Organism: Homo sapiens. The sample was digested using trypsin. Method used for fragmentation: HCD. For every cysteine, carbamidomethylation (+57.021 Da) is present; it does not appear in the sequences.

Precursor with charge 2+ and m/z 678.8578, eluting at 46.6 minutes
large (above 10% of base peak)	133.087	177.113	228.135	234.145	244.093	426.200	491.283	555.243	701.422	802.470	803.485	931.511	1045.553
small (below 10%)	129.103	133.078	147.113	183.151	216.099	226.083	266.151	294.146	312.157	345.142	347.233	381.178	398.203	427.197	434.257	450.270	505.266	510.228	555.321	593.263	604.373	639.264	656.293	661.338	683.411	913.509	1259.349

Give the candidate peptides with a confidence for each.
(pyro)-QSINETPLGSLSK (prob. 0.99)

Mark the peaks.
701.42 is y7, 802.47 is y8, 555.24 is b5, 244.09 is int(NE), 491.28 is y5, 426.20 is b4, 234.15 is y2, 1045.55 is y10, 228.14 is int(IN), 931.51 is y9, 226.08 is int(NE-H2O), 639.26 is b6-NH3, 129.10 is y1-H2O, 683.41 is y7-H2O, 913.51 is y9-H2O, 656.29 is b6, 312.16 is b3, 345.14 is int(NET), 294.15 is b3-H2O, 347.23 is y3, 147.11 is y1, 604.37 is y6, 434.26 is y4, 216.10 is int(NE-CO), 398.20 is a4